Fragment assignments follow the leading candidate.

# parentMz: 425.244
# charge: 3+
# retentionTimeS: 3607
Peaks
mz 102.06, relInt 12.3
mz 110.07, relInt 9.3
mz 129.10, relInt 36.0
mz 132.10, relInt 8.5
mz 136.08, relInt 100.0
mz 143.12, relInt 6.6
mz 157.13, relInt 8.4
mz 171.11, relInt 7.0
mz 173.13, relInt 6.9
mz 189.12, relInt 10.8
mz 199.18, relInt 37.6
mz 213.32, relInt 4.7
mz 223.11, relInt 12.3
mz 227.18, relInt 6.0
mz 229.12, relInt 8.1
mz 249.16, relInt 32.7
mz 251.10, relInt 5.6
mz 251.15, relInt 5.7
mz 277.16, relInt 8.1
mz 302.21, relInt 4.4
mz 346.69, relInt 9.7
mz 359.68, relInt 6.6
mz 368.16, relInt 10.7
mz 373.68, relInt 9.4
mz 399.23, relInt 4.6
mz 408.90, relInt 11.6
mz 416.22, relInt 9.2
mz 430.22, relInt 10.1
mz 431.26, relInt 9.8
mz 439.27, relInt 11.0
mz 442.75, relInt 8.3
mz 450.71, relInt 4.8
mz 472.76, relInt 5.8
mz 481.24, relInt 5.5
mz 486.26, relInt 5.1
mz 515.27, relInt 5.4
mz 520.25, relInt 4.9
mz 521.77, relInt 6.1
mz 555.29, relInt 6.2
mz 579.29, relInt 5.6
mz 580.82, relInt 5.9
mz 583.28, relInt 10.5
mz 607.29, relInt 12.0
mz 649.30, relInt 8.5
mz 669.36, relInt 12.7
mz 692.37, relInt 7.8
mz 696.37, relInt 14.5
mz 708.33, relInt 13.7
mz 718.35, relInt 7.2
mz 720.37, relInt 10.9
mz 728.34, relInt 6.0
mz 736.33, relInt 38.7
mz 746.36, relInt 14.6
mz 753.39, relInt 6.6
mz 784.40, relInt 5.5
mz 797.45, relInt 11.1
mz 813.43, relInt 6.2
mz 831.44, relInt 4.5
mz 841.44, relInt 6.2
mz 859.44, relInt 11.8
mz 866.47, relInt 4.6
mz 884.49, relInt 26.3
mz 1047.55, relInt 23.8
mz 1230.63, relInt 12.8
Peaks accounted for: 136.08 [immonium Y]; 199.18 [a2]; 884.49 [y8]; 1047.55 [y9]; 669.36 [y6]; 102.06 [immonium E]; 797.45 [y7]; 439.27 [y4]; 189.12 [y2]; 368.16 [int. TEH]; 110.07 [immonium H]; 132.10 [y1]; 442.75 [y8++]; 171.11 [y2-H2O]; 227.18 [b2]; 580.82 [y10++]; 481.24 [int. TEHL]; 515.27 [y9-H2O++]; 399.23 [y7++]; 866.47 [y8-H2O]; 302.21 [y3]
Ranking:
1. ILYSKTEHLGL	very strong, 99%
PTMs: none | Elemental formula: C59H96N14O17 | Share of listed intensity explained: 43% | Bonds covered: 9 of 10 | Source protein: Proteasome activator complex subunit 4 (PSME4, Q14997)

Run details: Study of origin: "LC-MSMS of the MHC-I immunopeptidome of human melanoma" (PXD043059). This sample is of Homo sapiens origin. Take into account that no protease digestion was applied to these peptides. Acquisition instrument: orbitrap.